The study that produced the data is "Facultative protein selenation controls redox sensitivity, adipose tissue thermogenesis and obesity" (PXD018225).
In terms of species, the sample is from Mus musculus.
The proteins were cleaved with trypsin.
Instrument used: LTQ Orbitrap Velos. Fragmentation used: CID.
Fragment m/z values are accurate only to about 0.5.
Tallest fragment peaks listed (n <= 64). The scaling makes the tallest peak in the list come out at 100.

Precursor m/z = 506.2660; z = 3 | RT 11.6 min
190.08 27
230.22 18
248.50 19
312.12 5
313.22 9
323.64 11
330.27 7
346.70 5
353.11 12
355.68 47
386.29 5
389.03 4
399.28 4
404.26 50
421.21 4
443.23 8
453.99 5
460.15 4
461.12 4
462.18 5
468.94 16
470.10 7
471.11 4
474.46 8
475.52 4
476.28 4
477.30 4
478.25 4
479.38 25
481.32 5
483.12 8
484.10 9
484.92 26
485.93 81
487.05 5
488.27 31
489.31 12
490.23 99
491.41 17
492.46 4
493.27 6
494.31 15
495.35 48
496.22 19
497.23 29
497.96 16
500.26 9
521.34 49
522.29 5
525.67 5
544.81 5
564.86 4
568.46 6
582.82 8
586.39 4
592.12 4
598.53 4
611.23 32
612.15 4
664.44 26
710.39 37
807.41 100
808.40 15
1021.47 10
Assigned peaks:
399.28 → y3
496.22 → y4
611.23 → y5
582.82 → y8++
664.44 → y9++
190.08 → b1
353.11 → b2
453.99 → b5++
1021.47 → b6
478.25 → y4-H2O
355.68 → y6++ or b3++
404.26 → y7++ or b4++
710.39 → y6 or b3
807.41 → y7 or b4
500.26 → precursor-H2O+++
612.15 → y5 isotope
Peptide call: [Acetyl]-M[Oxidation]YK[TMT6plex]PVDPHSR [99%]
Modifications: acetylation on the N-terminus, oxidation on M1 and a TMT 6/10/11-plex tag on K3; Error: +3.6 ppm; Backbone bonds with an ion: 5 of 9; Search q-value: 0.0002; Protein: Double-stranded RNA-binding protein Staufen homolog 1 (Stau1, Q9Z108); Protein positions: 1-10; Taxon: Mus musculus; Observed mass: 1515.776 Da; Order not fixed by the main ion series: K3-V5, H8-R10